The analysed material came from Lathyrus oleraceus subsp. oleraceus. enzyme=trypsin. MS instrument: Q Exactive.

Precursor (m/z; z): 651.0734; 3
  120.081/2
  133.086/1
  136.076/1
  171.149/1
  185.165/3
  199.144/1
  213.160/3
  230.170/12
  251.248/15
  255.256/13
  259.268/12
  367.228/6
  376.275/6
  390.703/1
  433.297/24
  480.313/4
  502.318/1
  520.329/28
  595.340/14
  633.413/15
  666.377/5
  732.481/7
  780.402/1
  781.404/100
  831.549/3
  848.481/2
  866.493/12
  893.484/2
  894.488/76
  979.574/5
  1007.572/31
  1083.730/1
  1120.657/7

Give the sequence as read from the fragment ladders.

With m/z 651.0734 and charge 3+, the precursor has a neutral mass of 1950.198 Da.

y series, C-terminal residue first, counted from water plus a proton (19.018):
y1 376.275: +357.257 = K(+229.16)
y2 433.297: +57.022 = G
y3 520.329: +87.032 = S
y4 633.413: +113.084 = L/I
y5 732.481: +99.068 = V
y6 831.549: +99.068 = V
From the final y ion to the whole peptide (MH+): 1119.66 = unidentified residues

b ions: N-terminus first, starting mass one proton (1.007):
b1 367.228: +366.221 = H with the terminal +229.16
b2 480.313: +113.085 = L/I
b3 595.340: +115.027 = D
b4 666.377: +71.037 = A
b5 781.404: +115.027 = D
b6 894.488: +113.084 = L/I
b7 1007.572: +113.084 = L/I
b8 1120.657: +113.085 = L/I

The sequence assigned to this spectrum is [+229.1629]-HIDADLILVVLSGK[+229.1629], and its computed mass is 1950.192 Da. The steps do not tell L from I, so the letters chosen there are not shown by the ladders.

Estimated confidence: near certain, 99%
Peaks accounted for:
171.149  VV-CO internal
185.165  LV-CO internal
199.144  VV internal
213.160  LV internal
230.170  whole tag
367.228  b1
376.275  y1
433.297  y2
480.313  b2
502.318  y3-H2O
520.329  y3
595.340  b3
633.413  y4
666.377  b4
732.481  y5
781.404  b5
831.549  y6
866.493  a6
894.488  b6
979.574  a7
1007.572  b7
1120.657  b8